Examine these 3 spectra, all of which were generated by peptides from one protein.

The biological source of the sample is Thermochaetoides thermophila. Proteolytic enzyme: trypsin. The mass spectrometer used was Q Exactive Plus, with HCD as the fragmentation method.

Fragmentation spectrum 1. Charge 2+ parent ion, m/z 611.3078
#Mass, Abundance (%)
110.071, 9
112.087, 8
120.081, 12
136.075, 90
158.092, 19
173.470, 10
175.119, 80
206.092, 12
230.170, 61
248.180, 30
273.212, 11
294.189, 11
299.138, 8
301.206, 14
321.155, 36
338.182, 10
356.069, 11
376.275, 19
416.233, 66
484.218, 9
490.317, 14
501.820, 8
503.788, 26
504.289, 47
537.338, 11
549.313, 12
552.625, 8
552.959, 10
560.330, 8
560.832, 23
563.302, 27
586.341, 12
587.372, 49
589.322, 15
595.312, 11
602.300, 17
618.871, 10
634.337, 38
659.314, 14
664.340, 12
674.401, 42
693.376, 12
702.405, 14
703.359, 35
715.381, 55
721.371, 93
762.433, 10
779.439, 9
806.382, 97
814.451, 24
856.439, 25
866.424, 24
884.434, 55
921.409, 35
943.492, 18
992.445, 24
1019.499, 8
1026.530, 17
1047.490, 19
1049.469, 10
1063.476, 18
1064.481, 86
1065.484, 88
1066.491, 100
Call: (tmt)-ADFASYYR, 99%
Interpreted peaks: 806.382 is y6+ | 721.371 is b5+ | 136.075 is immonium Y | 175.119 is y1+ | 416.233 is b2+ | 230.170 is intact tag | 884.434 is b6+ | 634.337 is b4+ | 321.155 is y2-NH3+ | 921.409 is y7+ | 703.359 is b5-H2O+ | 563.302 is b3+ | 856.439 is a6+ | 866.424 is b6-H2O+ | 158.092 is y1-NH3+ | 1047.490 is b7+ | 602.300 is precursor-H2O++ | 301.206 is b1+ | 659.314 is y5+ | 120.081 is immonium F | 693.376 is a5+ | 273.212 is a1+ | 338.182 is y2+ | 484.218 is y3-NH3+ | 112.087 is immonium R-NH3 | 1019.499 is a7+
Likely co-fragmented peptide: (tmt)-DAGLEVETISPNK(tmt)/3 at m/z 611.01, with 376.275 is y1+ | 490.317 is y2+ | 586.341 is b4+ | 587.372 is y3+ | 674.401 is y4+ | 715.381 is b5+ | 814.451 is b6+ | 943.492 is b7+

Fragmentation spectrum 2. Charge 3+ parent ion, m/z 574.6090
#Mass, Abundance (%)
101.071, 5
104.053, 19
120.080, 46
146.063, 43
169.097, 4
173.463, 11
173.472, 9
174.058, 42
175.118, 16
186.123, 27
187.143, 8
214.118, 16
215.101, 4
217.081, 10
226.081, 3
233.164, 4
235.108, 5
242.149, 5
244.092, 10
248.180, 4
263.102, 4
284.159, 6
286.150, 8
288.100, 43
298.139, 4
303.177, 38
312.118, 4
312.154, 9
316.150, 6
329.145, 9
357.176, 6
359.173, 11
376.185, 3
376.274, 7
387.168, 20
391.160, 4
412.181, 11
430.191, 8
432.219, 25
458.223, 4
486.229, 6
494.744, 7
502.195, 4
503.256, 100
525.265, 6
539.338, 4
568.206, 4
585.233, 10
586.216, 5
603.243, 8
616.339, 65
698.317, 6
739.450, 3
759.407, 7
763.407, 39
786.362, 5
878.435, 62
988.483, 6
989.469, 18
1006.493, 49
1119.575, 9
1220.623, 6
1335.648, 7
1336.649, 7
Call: (ac)-MNVDTIQDFLAEQR, 99%
Interpreted peaks: 503.256 is y4+ | 616.339 is y5+ | 878.435 is y7+ | 1006.493 is y8+ | 120.080 is immonium F | 288.100 is b2+ | 146.063 is a1+ | 174.058 is b1+ | 763.407 is y6+ | 303.177 is y2+ | 186.123 is int(NV-CO) | 432.219 is y3+ | 387.168 is b3+ | 104.053 is immonium M | 989.469 is y8-NH3+ | 214.118 is int(NV) | 175.118 is y1+ | 359.173 is a3+ | 244.092 is int(QD) | 217.081 is int(DT) | 585.233 is b5-H2O+ | 329.145 is int(NVD) | 1119.575 is y9+ | 430.191 is int(NVDT) | 603.243 is b5+ | 286.150 is y2-NH3+ | 1336.649 is y11+ iso1 | 1335.648 is y11+ | 494.744 is y8-H2O++ | 486.229 is y4-NH3+ | 698.317 is b6-H2O+ | 988.483 is y8-H2O+ | 1220.623 is y10+ | 316.150 is int(VDT) | 357.176 is int(IQD) | 101.071 is immonium Q | 242.149 is int(IQ) | 235.108 is int(DF-CO) | 586.216 is b5-NH3+ | 215.101 is int(VD) | 502.195 is b4+ | 458.223 is int(DTIQ) | 298.139 is int(VDT-H2O) | 263.102 is int(DF) | 391.160 is int(QDF) | 376.185 is int(DFL)

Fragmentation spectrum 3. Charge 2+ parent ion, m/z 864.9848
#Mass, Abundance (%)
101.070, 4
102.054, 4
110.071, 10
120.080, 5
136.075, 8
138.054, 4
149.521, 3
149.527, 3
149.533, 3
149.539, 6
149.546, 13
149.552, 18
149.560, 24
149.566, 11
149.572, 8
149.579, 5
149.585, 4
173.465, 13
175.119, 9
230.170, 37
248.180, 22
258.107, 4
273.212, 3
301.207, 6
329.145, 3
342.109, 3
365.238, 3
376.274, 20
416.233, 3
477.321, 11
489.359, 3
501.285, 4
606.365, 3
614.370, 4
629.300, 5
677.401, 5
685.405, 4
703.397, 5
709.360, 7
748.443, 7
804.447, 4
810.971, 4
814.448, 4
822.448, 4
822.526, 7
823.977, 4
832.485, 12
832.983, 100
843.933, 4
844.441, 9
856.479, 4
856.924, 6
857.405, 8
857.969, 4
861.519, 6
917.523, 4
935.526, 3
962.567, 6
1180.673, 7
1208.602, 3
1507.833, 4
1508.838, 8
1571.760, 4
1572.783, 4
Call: (tmt)-AM(ox)TFATIAAETK(tmt), 99%
Interpreted peaks: 832.983 is precursor-CH4SO++ | 230.170 is intact tag | 376.274 is y1+ | 477.321 is y2+ | 748.443 is y5+ | 1180.673 is y9+ | 962.567 is y7+ | 861.519 is y6+ | 301.207 is b1+ | 677.401 is y4+ | 120.080 is immonium F | 703.397 is b5-CH4SO+ | 804.447 is b6-CH4SO+ | 917.523 is b7-CH4SO+ | 102.054 is immonium E | 606.365 is y3+ | 273.212 is a1+

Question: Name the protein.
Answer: 26S proteasome regulatory subunit rpn9-like protein (CTHT_0048730, G0SB34, Chaetomium thermophilum).

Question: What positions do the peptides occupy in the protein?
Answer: MNVDTIQDFLAEQR (1-14), ADFASYYR (169-176), AMTFATIAAETK (293-304).

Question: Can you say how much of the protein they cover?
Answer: 34 of the 380 residues, or 9%.